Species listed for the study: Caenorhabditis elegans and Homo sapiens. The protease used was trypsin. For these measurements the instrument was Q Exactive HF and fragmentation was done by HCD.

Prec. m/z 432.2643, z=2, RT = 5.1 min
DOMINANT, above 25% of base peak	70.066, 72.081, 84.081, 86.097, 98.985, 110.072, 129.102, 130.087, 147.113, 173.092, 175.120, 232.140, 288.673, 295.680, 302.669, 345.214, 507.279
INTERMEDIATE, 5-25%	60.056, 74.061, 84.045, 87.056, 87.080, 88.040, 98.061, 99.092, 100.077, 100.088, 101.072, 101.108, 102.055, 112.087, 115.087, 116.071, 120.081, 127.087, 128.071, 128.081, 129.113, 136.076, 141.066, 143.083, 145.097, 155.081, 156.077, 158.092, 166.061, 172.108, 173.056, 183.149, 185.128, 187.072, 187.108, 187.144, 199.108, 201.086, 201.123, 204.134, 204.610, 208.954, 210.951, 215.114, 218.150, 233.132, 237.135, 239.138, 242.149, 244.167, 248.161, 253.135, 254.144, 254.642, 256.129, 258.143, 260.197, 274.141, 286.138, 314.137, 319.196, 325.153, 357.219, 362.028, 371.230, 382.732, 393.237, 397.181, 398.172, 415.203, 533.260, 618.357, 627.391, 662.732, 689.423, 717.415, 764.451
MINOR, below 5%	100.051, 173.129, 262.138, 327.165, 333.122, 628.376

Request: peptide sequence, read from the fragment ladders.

Neutral mass 862.514 Da (precursor m/z 432.2643, 2+).

y series, read from the C-terminus, starting from water plus a proton (19.018):
y1 147.113: +128.095 = K
y2 260.197: +113.084 = L/I
y ion 627.391: +367.194 = a gap of unknown composition
y ion 764.451: +137.060 = H
The last y ion falls 99.07 short of MH+, which corresponds to V

b-ion series, N-terminus onward, starting at 1.007 (a proton):
b2 237.135: +236.128 = a gap (could be H + V, in either order)
b3 393.237: +156.102 = R
b4 507.279: +114.042 = N
b6 717.415: +210.136 = a gap (could be L/I + P, in either order)
Final b -> MH+ less water: 128.10 = K

From b 507.279, y 260.197 and the neutral mass: 97.05 = P

VHRNPLK matches; calculated mass 862.514 Da. The steps do not tell L from I, so the letters chosen there are not shown by the ladders.

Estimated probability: 98%
Peak labels: 70.07 immonium P; 72.08 immonium V; 84.08 immonium K-NH3; 86.10 immonium L/I; 87.06 immonium N; 101.11 immonium K; 110.07 immonium H; 112.09 immonium R-NH3; 129.10 y1-H2O; 129.11 immonium R; 130.09 y1-NH3; 147.11 y1; 237.14 b2; 254.14 b4++; 260.20 y2; 302.67 b5++; 382.73 y6++; 393.24 b3; 507.28 b4; 627.39 y5; 689.42 a6; 717.42 b6; 764.45 y6